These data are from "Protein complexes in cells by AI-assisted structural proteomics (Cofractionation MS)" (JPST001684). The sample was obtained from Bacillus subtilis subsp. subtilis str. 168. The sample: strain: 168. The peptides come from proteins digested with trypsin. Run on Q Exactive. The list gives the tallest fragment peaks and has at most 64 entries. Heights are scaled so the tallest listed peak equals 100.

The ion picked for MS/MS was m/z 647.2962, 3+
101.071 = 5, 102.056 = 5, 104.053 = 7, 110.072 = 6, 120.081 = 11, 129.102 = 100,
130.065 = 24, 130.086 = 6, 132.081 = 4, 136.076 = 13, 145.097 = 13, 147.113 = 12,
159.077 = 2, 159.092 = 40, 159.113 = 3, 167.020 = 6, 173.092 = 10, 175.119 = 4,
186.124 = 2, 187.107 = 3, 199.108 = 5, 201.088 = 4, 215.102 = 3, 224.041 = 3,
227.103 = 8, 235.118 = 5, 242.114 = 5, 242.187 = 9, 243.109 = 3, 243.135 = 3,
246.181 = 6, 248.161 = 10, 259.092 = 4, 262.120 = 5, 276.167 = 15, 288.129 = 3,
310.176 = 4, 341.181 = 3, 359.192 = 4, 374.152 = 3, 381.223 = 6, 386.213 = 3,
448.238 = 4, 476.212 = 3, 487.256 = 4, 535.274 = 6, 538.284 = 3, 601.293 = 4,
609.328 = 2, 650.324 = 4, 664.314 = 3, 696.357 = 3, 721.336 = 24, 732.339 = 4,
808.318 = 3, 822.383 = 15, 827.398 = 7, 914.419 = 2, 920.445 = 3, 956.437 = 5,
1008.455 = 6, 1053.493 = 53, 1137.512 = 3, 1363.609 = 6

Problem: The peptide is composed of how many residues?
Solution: Residues: 18.

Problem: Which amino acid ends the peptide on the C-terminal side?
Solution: That is lysine (K).

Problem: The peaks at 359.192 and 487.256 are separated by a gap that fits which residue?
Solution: Difference 128.064, in line with glutamine (Q) (residue mass 128.059).

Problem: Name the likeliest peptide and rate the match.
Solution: TASVQNMAEWTGESAETK (confidence 0.99)

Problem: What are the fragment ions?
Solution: 101.07 [imm. Q]; 102.06 [imm. E]; 104.05 [imm. M]; 129.10 [y1-H2O]; 130.09 [y1-NH3]; 145.10 [a2]; 147.11 [y1]; 159.09 [imm. W]; 173.09 [b2]; 242.11 [b3-H2O]; 248.16 [y2]; 341.18 [b4-H2O]; 359.19 [b4]; 374.15 [internal-QNM]; 448.24 [y4]; 487.26 [b5]; 535.27 [y5]; 601.29 [b6]; 664.31 [y6]; 721.34 [y7]; 732.34 [b7]; 822.38 [y8]; 1008.46 [y9]; 1137.51 [y10]